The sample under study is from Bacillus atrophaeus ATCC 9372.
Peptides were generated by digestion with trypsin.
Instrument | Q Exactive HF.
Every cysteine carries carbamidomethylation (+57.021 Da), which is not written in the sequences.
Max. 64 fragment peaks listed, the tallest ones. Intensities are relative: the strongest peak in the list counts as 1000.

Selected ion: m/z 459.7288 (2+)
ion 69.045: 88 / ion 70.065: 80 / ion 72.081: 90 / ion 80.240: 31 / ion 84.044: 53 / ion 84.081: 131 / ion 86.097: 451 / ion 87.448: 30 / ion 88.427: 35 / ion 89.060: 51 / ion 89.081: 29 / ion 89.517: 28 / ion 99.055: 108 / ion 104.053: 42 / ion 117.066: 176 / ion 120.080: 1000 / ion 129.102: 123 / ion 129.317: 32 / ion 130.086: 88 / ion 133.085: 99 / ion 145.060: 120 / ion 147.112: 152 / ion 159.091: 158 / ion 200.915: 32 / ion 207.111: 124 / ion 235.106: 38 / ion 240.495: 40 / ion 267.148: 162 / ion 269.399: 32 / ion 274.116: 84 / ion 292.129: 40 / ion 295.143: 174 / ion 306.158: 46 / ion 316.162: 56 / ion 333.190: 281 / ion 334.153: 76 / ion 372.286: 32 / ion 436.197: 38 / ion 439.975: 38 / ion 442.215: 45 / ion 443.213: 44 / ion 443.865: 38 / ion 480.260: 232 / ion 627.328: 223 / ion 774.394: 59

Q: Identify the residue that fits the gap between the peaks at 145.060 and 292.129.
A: Gap: 147.069 | Match: phenylalanine (F) | Residue mass: 147.068

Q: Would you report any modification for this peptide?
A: Modifications to report: none.

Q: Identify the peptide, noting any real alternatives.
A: GSFFFWK (secure, 99%)

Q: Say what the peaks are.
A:
m/z 147.112: y(1)
m/z 333.190: y(2)
m/z 480.260: y(3)
m/z 627.328: y(4)
m/z 774.394: y(5)
m/z 145.060: b(2)
m/z 292.129: b(3)
m/z 129.102: y(1)-H2O
m/z 130.086: y(1)-NH3
m/z 316.162: y(2)-NH3
m/z 274.116: b(3)-H2O
m/z 117.066: a(2)
m/z 207.111: SF-CO internal
m/z 235.106: SF internal
m/z 267.148: FF-CO internal
m/z 295.143: FF internal
m/z 306.158: FW-CO internal
m/z 334.153: FW internal
m/z 84.081: Imm-K-NH3
m/z 120.080: Imm-F
m/z 159.091: Imm-W

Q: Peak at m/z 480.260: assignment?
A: The peak at m/z 480.260 belongs to y(3), i.e. the last 3 residues (FWK), charge 1+.

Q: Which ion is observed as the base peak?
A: What appears at m/z 120.080 is Imm-F, namely the immonium ion of phenylalanine.

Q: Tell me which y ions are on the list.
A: y1, y2, y3, y4 and y5.

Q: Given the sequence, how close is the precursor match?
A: The calculated m/z equals 459.7291; accordingly, the error equals -0.6 ppm.